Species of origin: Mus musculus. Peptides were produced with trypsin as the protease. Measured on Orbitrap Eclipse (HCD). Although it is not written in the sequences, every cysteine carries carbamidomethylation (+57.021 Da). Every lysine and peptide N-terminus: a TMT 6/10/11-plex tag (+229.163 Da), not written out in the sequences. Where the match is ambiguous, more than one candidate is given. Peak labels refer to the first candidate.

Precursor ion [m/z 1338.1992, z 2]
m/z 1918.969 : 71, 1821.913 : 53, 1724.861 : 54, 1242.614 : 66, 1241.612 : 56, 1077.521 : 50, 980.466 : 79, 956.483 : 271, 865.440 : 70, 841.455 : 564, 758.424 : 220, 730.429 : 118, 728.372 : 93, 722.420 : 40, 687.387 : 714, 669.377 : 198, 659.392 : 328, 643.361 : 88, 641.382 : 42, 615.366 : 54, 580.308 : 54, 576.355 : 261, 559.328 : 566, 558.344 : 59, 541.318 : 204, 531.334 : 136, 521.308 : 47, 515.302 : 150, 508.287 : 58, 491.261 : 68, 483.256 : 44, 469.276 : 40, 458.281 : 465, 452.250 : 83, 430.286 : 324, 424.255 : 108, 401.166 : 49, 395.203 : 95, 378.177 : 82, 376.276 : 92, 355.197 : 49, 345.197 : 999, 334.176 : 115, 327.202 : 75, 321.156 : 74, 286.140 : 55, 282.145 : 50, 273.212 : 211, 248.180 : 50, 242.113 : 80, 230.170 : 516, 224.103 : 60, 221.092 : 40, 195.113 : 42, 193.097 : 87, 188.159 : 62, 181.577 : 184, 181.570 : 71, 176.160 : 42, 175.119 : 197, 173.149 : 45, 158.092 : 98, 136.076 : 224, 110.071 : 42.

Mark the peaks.
y1 +R (175.119) | y3 +GY (395.203) | y4 +I (508.287) | y6 +GY (728.372) | y7 +I (841.455) | y8 +D (956.483) | y11 +GLD (1241.612) | b1 +D (345.197) | b2 +L (458.281) | b3 +T (559.328) | b4 +Q (687.387) | b5 +A (758.424) | y1-NH3 (158.092) | y2-NH3 (321.156) | y3-NH3 (378.177) | y4-NH3 (491.261) | b3-H2O (541.318) | b4-H2O (669.377) | a2 (430.286) | a3 (531.334) | a4 (659.392) | a5 (730.429) | internal GY-CO (193.097) | internal PP (195.113) | internal GY (221.092) | internal PSG-H2O (224.103) | internal PSG (242.113) | internal PPS (282.145) | internal GLD (286.140) | internal IGY (334.176) | internal PSGL (355.197) | internal GLDD (401.166) | internal PPSGL (452.250) | internal PSGLQ (483.256) | internal PPSGLQ (580.308) | imm(Y) (136.076) | intact tag (230.170) | y11 isotope (1242.614)

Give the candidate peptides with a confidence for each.
DLTQAPPPSGLQGLDDIGYIGYR
P(correct): 99%
Other contenders: -

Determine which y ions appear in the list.
y1, y3, y4, y6, y7, y8 and y11.

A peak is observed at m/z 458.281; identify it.
Assignment for m/z 458.281: b2, i.e. the first 2 residues (DL), charge 1+.

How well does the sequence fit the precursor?
The deviation from the calculated m/z of 1338.1975 is +1.2 ppm.

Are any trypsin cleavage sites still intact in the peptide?
It has none.